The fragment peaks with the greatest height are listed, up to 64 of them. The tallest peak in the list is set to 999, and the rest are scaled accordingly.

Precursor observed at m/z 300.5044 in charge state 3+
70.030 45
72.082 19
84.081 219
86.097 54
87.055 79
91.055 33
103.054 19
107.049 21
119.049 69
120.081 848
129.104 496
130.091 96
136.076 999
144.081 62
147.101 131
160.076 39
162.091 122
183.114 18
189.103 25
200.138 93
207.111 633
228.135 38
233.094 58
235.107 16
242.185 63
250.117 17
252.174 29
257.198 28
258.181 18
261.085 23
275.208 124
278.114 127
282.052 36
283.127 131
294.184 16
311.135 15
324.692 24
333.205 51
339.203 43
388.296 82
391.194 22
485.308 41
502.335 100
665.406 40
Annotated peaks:
mz,ion
275.21,y2
388.30,y3
502.34,y4
665.41,y5
333.21,y5^2
235.11,b2
129.10,y1-18
257.20,y2-18
258.18,y2-17
485.31,y4-17
324.69,y5-17^2
207.11,a2
200.14,int NL-28
228.14,int NL
242.19,int LK
250.12,int YN-28
278.11,int YN
84.08,K-17 immonium
86.10,L/I immonium
87.06,N immonium
120.08,F immonium
136.08,Y immonium
Likeliest peptide: SFYNLKK
Reliability: confident, 99%
PTMs: none; Elemental formula: C43H66N10O11; Calculated mass: 898.4913 Da; Precursor error: +0.1 ppm; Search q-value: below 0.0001; Source protein: Enolase (eno, Q04KG2); Taxon: Streptococcus pneumoniae; Measured neutral mass: 898.491 Da

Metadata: The study's record names Streptococcus pneumoniae TIGR4 and Streptococcus pneumoniae D39. Conditions of this sample: strain: D39; genotype: wild type; material: cell lysate; extract: size-exclusion fractions 4-5, >10 kDa, SDS-PAGE band. Protease used: trypsin. The instrument in this experiment was Q Exactive HF.